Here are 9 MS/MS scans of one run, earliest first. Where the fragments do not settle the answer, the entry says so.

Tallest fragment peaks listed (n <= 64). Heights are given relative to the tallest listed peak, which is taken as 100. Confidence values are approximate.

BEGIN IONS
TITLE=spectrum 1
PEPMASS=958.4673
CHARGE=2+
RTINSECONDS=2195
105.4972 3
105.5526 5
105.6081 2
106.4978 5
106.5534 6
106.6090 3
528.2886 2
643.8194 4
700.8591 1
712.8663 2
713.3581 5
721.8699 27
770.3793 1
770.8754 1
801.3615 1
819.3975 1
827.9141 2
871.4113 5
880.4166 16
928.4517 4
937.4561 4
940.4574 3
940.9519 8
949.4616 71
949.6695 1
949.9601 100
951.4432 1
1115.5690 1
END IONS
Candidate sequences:
* FNPN[+0.9840]GGGRPGGYGRPQQR: 0.85
Mods: deamidation on N4
Calculated monoisotopic mass: 1914.9197 Da
Explained intensity: 76%
Backbone bonds with an ion: 5 of 17
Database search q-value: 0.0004
Precursor neutral mass: 1914.920 Da
Assigned peaks: y4 at 528.2886; y10 at 1115.5690; y14^2 at 721.8699; y16^2 +PN[+0.9840] at 827.9141; b8 at 801.3615; b17^2 at 871.4113; y14-NH3^2 at 713.3581; y15-NH3^2 at 770.8754; y16-NH3^2 at 819.3975; precursor-H2O^2 at 949.4616; precursor-NH3^2 at 949.9601

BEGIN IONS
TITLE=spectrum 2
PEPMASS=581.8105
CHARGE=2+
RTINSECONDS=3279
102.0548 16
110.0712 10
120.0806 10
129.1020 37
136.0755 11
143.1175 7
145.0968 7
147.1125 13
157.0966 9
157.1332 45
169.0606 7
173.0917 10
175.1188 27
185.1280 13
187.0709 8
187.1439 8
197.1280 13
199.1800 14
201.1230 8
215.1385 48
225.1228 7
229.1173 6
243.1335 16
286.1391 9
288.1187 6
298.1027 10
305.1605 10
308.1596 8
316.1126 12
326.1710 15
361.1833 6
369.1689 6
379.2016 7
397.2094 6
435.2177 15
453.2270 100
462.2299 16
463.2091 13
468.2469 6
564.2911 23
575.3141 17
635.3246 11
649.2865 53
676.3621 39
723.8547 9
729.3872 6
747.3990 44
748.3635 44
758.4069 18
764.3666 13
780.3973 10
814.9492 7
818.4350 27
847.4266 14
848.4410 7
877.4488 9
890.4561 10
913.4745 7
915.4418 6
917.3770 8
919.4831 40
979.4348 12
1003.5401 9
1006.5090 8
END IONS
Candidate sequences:
* ELTAATLTGER with an M+1 precursor: 0.99
Mods: none
Calculated monoisotopic mass: 1160.6037 Da
Explained intensity: 33%
Backbone bonds with an ion: 8 of 10
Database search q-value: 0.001
Protein: LL-diaminopimelate aminotransferase (dapL, A0A412Y2C9)
Species: Bacteroides intestinalis
Precursor neutral mass: 1161.606 Da (M+1 peak)
Assigned peaks: y1 +R at 175.1188; y3 +GE at 361.1833; y4 +T at 462.2299; y5 +L at 575.3141; y6 +T at 676.3621; y7 +A at 747.3990; y8 +A at 818.4350; y9 +T at 919.4831; b2 +EL at 243.1335; y7-H2O at 729.3872; b2-H2O at 225.1228; b3-H2O at 326.1710; b4-H2O at 397.2094; b5-H2O at 468.2469; a1 at 102.0548; a2 at 215.1385; internal TGE at 288.1187

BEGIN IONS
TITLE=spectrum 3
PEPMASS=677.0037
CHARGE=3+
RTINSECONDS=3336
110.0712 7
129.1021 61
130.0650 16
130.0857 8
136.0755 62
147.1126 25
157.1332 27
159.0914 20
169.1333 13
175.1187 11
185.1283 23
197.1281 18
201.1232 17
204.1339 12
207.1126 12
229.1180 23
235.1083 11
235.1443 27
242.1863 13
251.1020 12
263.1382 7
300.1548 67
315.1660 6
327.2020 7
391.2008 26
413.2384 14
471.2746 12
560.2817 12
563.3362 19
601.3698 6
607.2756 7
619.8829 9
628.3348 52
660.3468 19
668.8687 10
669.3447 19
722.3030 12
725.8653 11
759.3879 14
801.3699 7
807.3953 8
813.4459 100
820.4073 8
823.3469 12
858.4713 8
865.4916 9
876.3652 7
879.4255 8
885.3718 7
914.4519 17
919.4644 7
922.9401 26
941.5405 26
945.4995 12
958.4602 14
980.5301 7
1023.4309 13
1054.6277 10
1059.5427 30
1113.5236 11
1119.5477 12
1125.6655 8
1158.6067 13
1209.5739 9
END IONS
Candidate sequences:
* IASGSYLQDNN[+0.9840]GKTYQLR: 0.90
Mods: deamidation on N11
Calculated monoisotopic mass: 2027.9912 Da
Explained intensity: 19%
Backbone bonds with an ion: 8 of 17
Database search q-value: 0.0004
Precursor neutral mass: 2027.989 Da
Assigned peaks: y1 +R at 175.1187; y7 at 865.4916; y10 +DNN[+0.9840] at 1209.5739; y12^2 +LQ at 725.8653; y13^2 +Y at 807.3953; y15^2 +GS at 879.4255; y16^2 +S at 922.9401; y17^2 +A at 958.4602; b2 +IA at 185.1283; b8 at 820.4073; a2 at 157.1332; Imm-Y at 136.0755

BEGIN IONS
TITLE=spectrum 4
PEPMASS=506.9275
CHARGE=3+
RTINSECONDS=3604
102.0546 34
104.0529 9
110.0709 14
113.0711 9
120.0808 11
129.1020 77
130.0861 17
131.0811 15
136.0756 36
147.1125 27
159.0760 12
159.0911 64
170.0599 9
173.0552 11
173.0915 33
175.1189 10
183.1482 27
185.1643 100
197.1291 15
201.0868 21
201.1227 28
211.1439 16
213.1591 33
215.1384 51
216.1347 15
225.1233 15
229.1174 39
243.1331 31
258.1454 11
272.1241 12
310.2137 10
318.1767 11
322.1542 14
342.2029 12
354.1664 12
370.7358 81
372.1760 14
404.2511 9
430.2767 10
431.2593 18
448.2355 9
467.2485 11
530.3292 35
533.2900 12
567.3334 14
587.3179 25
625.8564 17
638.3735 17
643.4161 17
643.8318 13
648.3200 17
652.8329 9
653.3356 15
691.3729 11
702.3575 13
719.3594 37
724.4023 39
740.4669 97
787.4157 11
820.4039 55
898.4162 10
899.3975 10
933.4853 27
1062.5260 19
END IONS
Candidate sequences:
* GTWYASKPFVAYK with an M+1 precursor: 0.55
* ELEILIC[+57.0215]QQMNK: 0.20
Precursor neutral mass: 1517.761 Da (M+1 peak)
Assigned peaks (top candidate): y1 +K at 147.1125; y6 at 724.4023; y10^2 at 587.3179; b2 +GT at 159.0760; y1-H2O at 129.1020; y1-NH3 at 130.0861; a2 at 131.0811; Imm-F at 120.0808; Imm-Y at 136.0756; Imm-W at 159.0911

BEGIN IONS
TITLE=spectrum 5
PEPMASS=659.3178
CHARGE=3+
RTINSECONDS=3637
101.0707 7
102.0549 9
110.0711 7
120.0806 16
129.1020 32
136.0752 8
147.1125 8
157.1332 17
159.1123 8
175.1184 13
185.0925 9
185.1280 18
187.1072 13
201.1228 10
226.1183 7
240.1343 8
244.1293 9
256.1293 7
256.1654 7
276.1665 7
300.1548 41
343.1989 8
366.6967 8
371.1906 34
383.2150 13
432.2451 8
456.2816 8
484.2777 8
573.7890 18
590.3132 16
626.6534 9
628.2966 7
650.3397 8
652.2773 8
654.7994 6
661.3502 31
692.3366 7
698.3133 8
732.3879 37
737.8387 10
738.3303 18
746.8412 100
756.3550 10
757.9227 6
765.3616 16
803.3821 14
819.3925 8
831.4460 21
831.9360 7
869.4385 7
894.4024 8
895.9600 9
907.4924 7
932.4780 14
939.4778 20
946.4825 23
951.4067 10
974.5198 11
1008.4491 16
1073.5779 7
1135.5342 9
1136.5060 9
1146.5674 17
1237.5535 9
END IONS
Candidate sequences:
* ADIALPSATQNELN[-17.0265]GDHAR: 0.70
Precursor neutral mass: 1974.932 Da
Assigned peaks: y1 +R at 175.1184; y3 +HA at 383.2150; y6 +N[-17.0265]GD at 652.2773; y7 +L at 765.3616; y8 +E at 894.4024; y9 +N at 1008.4491; y10 +Q at 1136.5060; y11 +T at 1237.5535; y12^2 +A at 654.7994; y13^2 +S at 698.3133; y14^2 +P at 746.8412; y15^2 +L at 803.3821; b3 +ADI at 300.1548; b4 +A at 371.1906; b5 +L at 484.2777; y14-H2O^2 at 737.8387; y14-NH3^2 at 738.3303; a4 at 343.1989; a5 at 456.2816; internal PSA at 256.1293; Imm-Q at 101.0707; Imm-E at 102.0549; Imm-H at 110.0711

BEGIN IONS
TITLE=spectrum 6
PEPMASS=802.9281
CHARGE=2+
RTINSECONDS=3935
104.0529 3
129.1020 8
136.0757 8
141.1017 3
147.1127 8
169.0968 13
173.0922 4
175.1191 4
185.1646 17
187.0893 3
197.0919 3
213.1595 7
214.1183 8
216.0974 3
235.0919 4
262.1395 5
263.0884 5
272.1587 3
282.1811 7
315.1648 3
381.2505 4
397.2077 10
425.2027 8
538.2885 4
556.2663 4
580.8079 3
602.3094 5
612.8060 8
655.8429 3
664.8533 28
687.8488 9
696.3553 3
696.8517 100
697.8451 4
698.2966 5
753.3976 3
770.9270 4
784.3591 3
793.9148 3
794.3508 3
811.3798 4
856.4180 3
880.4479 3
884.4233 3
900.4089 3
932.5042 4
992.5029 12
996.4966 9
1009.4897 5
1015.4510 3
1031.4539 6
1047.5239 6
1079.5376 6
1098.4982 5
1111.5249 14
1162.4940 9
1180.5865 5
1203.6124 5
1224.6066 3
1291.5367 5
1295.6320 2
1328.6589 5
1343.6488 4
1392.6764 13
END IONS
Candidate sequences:
* VIPALN[+0.9840]GKLTGMSM[+15.9949]R: 0.50
* VIPALN[+0.9840]GKLTGM[+15.9949]SMR: 0.50
Precursor neutral mass: 1603.842 Da
Assigned peaks (top candidate): y1 +R at 175.1191; y6 at 698.2966; y7 +L at 811.3798; y9 +GK at 996.4966; y10 +N[+0.9840] at 1111.5249; y10^2 at 556.2663; y11 +L at 1224.6066; y11^2 at 612.8060; y13^2 +PA at 696.8517; y14^2 +I at 753.3976; b2 +VI at 213.1595; b4 +PA at 381.2505; y7-NH3 at 794.3508; y9-CH4SO at 932.5042; y10-CH4SO at 1047.5239; y11-CH4SO^2 at 580.8079; y13-CH4SO^2 at 664.8533; y13-H2O^2 at 687.8488; a2 at 185.1646; precursor-CH4SO^2 at 770.9270; internal PA-CO at 141.1017; internal PA at 169.0968; internal LTG at 272.1587; internal IPA at 282.1811; internal PALN[+0.9840] at 397.2077; Imm-M at 104.0529

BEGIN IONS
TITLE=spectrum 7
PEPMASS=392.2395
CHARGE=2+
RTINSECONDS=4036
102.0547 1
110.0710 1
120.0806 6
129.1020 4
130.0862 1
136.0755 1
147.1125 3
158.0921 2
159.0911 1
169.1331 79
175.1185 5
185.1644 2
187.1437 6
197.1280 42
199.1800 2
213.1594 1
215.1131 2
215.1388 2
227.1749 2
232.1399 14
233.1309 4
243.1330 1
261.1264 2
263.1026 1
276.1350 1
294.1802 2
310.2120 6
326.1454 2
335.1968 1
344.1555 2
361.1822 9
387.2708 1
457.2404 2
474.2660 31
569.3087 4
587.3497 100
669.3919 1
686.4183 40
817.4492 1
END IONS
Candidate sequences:
* PVILEGR: 0.99
Mods: none
Calculated monoisotopic mass: 782.4650 Da
Explained intensity: 90%
Backbone bonds with an ion: 6 of 6
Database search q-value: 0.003
Precursor neutral mass: 782.464 Da
Assigned peaks: y1 +R at 175.1185; y2 +G at 232.1399; y3 +E at 361.1822; y4 +L at 474.2660; y5 +I at 587.3497; y5^2 at 294.1802; y6 +V at 686.4183; b2 +PV at 197.1280; b3 +I at 310.2120; y1-NH3 at 158.0921; y2-NH3 at 215.1131; y3-NH3 at 344.1555; y4-NH3 at 457.2404; y6-NH3 at 669.3919; y6-NH3^2 at 335.1968; a2 at 169.1331; internal VI-CO at 185.1644; internal IL-CO at 199.1800; internal VI at 213.1594; internal LE-CO at 215.1388; internal IL at 227.1749; internal LE at 243.1330; Imm-E at 102.0547

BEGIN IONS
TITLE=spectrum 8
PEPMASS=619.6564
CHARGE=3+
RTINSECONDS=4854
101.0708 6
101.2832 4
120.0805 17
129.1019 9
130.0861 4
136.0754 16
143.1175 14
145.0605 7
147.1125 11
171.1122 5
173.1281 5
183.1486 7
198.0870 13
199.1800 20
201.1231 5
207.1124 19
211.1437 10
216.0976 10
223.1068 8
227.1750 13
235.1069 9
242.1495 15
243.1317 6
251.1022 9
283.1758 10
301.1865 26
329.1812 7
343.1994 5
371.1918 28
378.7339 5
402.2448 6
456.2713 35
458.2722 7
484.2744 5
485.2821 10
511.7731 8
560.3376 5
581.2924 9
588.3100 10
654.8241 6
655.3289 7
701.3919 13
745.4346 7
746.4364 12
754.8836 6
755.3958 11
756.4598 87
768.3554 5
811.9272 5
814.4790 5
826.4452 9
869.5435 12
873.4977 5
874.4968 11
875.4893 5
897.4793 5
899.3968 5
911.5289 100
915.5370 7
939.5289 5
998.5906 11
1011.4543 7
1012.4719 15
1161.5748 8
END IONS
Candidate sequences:
* AYLSIFPSEKAEEMIK with an M+1 precursor: 0.75
Precursor neutral mass: 1855.947 Da (M+1 peak)
Assigned peaks: y1 +K at 147.1125; y10 at 1161.5748; y10^2 at 581.2924; y11^2 +F at 654.8241; y13^2 +SI at 754.8836; b2 +AY at 235.1069; y1-H2O at 129.1019; y1-NH3 at 130.0861; a2 at 207.1124; Imm-F at 120.0805; Imm-Y at 136.0754; y11^2 M+1 at 655.3289

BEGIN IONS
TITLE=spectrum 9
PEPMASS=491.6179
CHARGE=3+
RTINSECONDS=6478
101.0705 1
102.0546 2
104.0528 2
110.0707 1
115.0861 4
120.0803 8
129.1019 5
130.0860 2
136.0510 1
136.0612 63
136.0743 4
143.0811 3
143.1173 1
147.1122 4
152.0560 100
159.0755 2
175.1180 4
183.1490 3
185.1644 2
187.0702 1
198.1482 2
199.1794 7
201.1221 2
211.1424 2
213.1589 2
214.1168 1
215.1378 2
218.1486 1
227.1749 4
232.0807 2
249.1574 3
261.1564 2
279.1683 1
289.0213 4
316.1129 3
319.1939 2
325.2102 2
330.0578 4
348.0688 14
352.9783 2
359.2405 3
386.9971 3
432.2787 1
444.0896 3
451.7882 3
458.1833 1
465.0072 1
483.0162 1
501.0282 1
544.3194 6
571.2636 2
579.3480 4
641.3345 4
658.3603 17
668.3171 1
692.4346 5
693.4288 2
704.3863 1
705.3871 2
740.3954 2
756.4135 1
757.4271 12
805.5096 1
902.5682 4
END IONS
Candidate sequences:
* AAN[+0.9840]AEIPIIFLTAK: 0.85
Mods: deamidation on N3
Calculated monoisotopic mass: 1471.8286 Da
Explained intensity: 15%
Backbone bonds with an ion: 10 of 13
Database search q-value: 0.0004
Precursor neutral mass: 1471.832 Da
Assigned peaks: y1 +K at 147.1122; y2 +A at 218.1486; y3 +T at 319.1939; y4 +L at 432.2787; y5 +F at 579.3480; y6 +I at 692.4346; y7 +I at 805.5096; y8 +P at 902.5682; y8^2 at 451.7882; b2 +AA at 143.0811; b5 +N[+0.9840]AE at 458.1833; b6 +I at 571.2636; b7 +P at 668.3171; y1-H2O at 129.1019; y1-NH3 at 130.0860; y2-NH3 at 201.1221; a2 at 115.0861; Imm-E at 102.0546; Imm-F at 120.0803

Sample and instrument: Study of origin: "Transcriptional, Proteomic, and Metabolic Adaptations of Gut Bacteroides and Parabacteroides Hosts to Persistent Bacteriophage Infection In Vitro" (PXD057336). The digestion used trypsin. Fragmentation: HCD; instrument: Orbitrap Exploris 480.